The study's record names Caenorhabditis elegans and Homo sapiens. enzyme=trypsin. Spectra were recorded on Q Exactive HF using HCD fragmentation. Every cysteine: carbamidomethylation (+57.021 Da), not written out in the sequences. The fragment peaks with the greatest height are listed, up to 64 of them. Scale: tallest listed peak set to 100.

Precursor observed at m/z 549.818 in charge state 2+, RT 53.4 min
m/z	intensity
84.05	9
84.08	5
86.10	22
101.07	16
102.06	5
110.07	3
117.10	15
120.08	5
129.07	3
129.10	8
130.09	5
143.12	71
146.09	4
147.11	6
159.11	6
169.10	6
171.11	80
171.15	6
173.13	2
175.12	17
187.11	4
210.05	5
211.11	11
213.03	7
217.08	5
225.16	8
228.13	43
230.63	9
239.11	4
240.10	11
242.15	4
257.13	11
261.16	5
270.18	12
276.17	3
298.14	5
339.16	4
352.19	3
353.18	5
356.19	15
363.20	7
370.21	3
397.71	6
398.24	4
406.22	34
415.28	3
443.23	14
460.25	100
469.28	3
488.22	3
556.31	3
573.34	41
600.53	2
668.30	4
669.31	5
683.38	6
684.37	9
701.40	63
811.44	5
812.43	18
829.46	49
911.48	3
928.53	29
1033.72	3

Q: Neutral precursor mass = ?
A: Using (m/z − 1.00728) × 2, the mass is 1097.621 Da.

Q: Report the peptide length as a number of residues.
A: Its length is 10 residues.

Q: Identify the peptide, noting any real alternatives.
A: AVVQQLPSTR
Conf.: 99%

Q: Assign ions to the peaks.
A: {"84.05": "Imm-Q-NH3", "86.10": "Imm-L/I", "101.07": "Imm-Q", "143.12": "a_2", "171.11": "b_2", "175.12": "y_1", "228.13": "internal VQ", "242.15": "internal QL", "257.13": "internal QQ", "270.18": "b_3", "276.17": "y_2", "356.19": "internal VQQ", "363.20": "y_3", "370.21": "internal QQL", "398.24": "b_4", "406.22": "y_7-H2O 2+", "443.23": "y_4-NH3", "460.25": "y_4", "469.28": "internal VQQL", "556.31": "y_5-NH3", "573.34": "y_5", "683.38": "y_6-H2O", "684.37": "y_6-NH3", "701.40": "y_6", "811.44": "y_7-H2O", "812.43": "y_7-NH3", "829.46": "y_7", "928.53": "y_8"}

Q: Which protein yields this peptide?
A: Mitochondrial import receptor subunit TOM20 homolog (tomm-20, Q19766, Caenorhabditis elegans), residues 135 to 144.

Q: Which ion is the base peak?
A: mz=460.25; ion=y_4; description=the last 4 residues (PSTR), charge 1+